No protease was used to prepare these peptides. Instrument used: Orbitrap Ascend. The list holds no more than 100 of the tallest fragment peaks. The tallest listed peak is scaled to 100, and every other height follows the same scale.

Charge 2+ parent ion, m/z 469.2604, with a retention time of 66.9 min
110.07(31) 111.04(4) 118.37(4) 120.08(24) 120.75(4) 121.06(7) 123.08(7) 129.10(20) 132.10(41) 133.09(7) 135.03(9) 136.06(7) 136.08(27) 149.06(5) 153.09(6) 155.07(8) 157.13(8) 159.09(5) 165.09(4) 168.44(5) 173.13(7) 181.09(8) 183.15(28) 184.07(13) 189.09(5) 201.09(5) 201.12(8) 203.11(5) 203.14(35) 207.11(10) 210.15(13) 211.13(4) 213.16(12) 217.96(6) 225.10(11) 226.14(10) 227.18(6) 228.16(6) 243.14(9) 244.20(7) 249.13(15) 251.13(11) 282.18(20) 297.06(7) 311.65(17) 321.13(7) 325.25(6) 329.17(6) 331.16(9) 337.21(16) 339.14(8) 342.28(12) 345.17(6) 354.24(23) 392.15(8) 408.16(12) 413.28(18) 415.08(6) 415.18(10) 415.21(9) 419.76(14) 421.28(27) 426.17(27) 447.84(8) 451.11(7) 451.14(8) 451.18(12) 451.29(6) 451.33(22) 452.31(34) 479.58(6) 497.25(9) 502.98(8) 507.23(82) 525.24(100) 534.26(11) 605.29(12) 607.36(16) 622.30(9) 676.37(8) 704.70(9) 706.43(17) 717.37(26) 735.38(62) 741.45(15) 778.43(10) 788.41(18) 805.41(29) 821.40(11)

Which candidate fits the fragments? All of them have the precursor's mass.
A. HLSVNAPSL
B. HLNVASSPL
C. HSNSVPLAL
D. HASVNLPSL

The answer is HSNSVPLAL, option C. A count of matched b and y ions gives 1 for A, 1 for B, 10 for C and 1 for D.

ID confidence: very strong
Marked peaks:
525.24  b5
507.23  b5-18
735.38  b7
132.10  y1
203.14  y2
110.07  immonium H
426.17  b4
717.37  b7-18
282.18  int PLA
788.41  b8-18
413.28  y4
311.65  b6^2
408.16  b4-18
225.10  b2
622.30  b6
497.25  a5
339.14  b3
321.13  b3-18